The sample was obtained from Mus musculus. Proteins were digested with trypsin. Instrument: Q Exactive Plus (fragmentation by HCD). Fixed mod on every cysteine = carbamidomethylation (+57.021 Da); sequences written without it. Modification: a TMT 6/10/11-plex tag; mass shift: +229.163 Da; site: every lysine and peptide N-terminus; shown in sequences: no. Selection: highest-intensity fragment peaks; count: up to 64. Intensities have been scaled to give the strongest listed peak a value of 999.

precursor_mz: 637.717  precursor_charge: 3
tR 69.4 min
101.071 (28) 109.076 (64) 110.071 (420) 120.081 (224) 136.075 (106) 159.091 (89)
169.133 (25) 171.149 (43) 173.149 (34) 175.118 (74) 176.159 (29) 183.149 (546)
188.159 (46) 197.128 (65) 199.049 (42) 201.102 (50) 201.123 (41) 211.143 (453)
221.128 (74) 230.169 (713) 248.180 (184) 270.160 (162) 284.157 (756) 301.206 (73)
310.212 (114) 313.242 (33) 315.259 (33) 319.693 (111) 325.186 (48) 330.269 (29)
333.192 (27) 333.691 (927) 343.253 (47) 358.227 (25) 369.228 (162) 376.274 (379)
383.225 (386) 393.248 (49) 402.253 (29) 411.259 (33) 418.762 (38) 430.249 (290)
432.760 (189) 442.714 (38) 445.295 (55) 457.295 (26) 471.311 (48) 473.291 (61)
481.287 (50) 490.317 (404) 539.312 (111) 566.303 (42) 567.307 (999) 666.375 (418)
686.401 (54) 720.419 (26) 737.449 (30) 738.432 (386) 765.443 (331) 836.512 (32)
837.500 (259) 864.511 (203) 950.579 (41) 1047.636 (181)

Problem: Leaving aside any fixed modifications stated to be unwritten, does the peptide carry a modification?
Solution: None.

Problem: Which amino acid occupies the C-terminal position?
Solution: Lysine, i.e. K.

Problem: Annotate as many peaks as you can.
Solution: 376.274 is y1, 490.317 is y2, 738.432 is y4, 837.500 is y5, 950.579 is y6, 1047.636 is y7, 301.206 is b1, 430.249 is b2, 567.307 is b3, 284.157 is b3++, 666.375 is b4, 333.691 is b4++, 765.443 is b5, 383.225 is b5++, 864.511 is b6, 432.760 is b6++, 481.287 is b7++, 473.291 is y2-NH3, 720.419 is y4-H2O, 402.253 is a2, 539.312 is a3, 737.449 is a5, 836.512 is a6, 169.133 is int(VP-CO), 183.149 is int(PI-CO), 197.128 is int(VP), 201.123 is int(VT), 211.143 is int(PI), 310.212 is int(VPI), 411.259 is int(PIVT), 110.071 is Imm-H, 120.081 is Imm-F, 230.169 is tag ion

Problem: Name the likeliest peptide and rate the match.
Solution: AEHVVVPIVTFNK
Certainty: very strong, 99%

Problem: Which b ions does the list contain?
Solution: b1, b2, b3, b4, b5, b6 and b7.